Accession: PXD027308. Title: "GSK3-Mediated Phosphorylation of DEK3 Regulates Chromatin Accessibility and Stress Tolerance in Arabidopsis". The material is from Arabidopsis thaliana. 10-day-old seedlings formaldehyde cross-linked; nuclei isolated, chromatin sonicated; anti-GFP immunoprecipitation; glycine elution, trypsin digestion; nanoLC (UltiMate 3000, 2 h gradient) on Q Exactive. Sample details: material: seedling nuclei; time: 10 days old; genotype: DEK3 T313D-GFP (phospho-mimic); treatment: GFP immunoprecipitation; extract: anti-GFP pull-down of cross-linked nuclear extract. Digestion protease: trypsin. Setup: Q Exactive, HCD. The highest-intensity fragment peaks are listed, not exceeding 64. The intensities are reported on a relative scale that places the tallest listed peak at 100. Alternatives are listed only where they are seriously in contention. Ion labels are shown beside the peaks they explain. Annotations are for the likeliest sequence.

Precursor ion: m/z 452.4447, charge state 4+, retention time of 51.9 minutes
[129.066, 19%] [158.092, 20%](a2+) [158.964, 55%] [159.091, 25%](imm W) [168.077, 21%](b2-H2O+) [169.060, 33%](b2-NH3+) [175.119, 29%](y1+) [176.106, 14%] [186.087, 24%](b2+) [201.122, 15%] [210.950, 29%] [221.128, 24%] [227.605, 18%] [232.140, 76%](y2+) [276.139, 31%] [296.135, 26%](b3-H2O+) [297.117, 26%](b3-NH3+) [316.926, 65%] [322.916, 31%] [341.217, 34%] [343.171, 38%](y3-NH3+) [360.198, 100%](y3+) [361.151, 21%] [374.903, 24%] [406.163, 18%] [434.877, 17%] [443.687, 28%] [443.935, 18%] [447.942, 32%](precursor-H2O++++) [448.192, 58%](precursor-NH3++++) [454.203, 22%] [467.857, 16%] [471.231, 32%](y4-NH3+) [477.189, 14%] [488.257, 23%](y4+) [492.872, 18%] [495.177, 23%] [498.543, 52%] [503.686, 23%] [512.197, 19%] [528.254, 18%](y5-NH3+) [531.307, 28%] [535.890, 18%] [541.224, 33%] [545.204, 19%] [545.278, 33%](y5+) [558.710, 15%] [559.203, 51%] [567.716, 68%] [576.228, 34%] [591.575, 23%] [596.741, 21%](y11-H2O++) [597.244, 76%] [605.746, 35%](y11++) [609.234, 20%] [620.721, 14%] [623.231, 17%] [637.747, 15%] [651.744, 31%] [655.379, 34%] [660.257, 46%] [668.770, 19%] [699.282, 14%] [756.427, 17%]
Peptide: QGQPWEGQGQQGQQGR and a calcium ion in place of two protons (+37.947 Da), position not fixed by the fragments
Assignment confidence: weak, 40%